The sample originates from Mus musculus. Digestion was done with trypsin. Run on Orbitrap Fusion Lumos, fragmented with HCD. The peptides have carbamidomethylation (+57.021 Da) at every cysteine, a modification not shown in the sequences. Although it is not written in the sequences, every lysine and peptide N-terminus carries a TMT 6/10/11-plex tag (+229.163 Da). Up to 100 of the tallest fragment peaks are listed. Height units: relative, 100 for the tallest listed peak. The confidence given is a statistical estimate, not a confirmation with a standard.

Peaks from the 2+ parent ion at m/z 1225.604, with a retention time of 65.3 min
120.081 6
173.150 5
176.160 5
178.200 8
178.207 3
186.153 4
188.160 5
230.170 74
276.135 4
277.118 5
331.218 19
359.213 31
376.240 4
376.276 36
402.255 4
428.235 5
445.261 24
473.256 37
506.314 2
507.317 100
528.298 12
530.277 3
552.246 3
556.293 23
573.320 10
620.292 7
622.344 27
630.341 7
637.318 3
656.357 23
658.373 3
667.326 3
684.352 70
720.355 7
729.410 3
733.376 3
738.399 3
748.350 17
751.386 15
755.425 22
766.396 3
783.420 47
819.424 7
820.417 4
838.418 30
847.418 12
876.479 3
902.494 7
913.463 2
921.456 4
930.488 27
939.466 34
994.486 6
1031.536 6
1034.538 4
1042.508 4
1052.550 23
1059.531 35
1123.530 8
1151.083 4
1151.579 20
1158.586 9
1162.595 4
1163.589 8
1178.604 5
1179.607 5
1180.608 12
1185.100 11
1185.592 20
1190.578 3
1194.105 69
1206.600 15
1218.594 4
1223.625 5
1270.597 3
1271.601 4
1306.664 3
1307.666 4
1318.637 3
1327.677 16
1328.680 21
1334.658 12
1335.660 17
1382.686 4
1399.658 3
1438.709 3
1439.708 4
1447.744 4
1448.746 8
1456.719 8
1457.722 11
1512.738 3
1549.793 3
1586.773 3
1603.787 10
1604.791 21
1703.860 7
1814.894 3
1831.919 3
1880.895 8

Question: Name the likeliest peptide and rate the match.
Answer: ENM(ox)QVFEFQLTSEDMK
Estimated probability: 0.99

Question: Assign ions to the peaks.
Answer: 120.08 imm(F), 230.17 intact tag, 276.14 internal-FQ, 277.12 internal-FE, 331.22 a1, 359.21 b1, 376.28 y1, 445.26 a2, 473.26 b2, 507.32 y2, 552.25 internal-FEFQ, 556.29 b3-CH4SO, 620.29 b3, 622.34 y3, 684.35 b4-CH4SO, 720.36 y10-NH3^2, 733.38 y4-H2O, 748.35 b4, 751.39 y4, 783.42 b5-CH4SO, 819.42 a5, 838.42 y5, 847.42 b5, 921.46 y6-H2O, 930.49 b6-CH4SO, 939.47 y6, 994.49 b6, 1034.54 y7-H2O, 1052.55 y7, 1059.53 b7-CH4SO, 1123.53 b7, 1162.60 y8-H2O, 1163.59 y8-NH3, 1180.61 y8, 1206.60 b8-CH4SO, 1270.60 b8, 1271.60 b8 iso1, 1327.68 y9, 1328.68 y9 iso1, 1334.66 b9-CH4SO, 1335.66 b9-CH4SO iso1, 1438.71 y10-H2O, 1439.71 y10-H2O iso1, 1447.74 b10-CH4SO, 1456.72 y10, 1457.72 y10 iso1, 1586.77 y11-NH3, 1603.79 y11

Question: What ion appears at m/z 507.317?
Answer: m/z 507.317, ion y2, the last 2 residues (MK), charge 1+.

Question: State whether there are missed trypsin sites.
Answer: Zero.

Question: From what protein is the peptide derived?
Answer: Estradiol 17 beta-dehydrogenase 5 (Akr1c6, P70694), residues 279 to 294.